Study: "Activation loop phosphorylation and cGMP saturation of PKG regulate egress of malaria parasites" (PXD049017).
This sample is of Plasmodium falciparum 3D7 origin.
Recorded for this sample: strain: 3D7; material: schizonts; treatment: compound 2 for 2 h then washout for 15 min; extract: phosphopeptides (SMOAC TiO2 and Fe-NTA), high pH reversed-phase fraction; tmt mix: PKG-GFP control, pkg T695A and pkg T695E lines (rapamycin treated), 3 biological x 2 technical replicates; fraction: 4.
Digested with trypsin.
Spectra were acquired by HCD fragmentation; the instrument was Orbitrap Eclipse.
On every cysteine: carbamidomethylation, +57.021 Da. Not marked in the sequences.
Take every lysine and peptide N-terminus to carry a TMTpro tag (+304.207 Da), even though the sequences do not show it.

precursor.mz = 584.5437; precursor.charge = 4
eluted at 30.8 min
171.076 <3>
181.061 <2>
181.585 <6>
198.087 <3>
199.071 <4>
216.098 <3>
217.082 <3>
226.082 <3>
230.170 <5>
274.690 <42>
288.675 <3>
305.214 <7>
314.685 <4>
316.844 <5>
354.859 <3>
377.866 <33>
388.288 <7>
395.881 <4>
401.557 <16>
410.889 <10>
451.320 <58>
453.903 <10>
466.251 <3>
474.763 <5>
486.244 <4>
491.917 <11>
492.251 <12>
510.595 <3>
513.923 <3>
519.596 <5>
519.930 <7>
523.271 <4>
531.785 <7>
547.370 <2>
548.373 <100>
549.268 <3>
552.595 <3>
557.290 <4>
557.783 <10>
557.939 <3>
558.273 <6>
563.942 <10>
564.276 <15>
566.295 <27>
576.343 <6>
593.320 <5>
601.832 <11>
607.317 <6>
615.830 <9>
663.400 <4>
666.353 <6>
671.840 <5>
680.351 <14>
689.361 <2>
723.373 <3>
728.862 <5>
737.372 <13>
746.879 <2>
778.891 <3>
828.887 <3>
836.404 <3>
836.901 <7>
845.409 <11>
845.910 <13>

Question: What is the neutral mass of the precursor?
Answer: The expression (m/z − 1.00728) × 4 evaluates to 2334.146 Da.

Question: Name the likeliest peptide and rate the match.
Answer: RDRSENS(ph)VENTDPK, probability 99%

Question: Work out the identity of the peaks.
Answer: y2+ (548.37); y1+ (451.32); y2++ (274.69); b7-H3PO4++ (566.30); b9-H3PO4++ (680.35); b12-H3PO4++ iso1 (845.91); b10-H3PO4++ (737.37); b12-H3PO4++ (845.41); b8-H3PO4++ (615.83); b6++ (531.79); intact tag (305.21); b2+ (576.34); b5++ (474.76); b5+++ (316.84); b6-NH3++ (523.27); y3+ (663.40); int. SE-H2O (199.07); int. NT-H2O (198.09); b6+++ (354.86); int. NT (216.10); int. SE (217.08); b2++ (288.68); b5-NH3++ (466.25)

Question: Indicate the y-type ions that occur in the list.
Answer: y1, y2 and y3.

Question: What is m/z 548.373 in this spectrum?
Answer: m/z 548.373 is due to y2+, that is, the last 2 residues (PK), charge 1+.

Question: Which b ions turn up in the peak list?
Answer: b2, b5 and b6.

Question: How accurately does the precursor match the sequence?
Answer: We calculate m/z 584.5438, so the error is -0.2 ppm.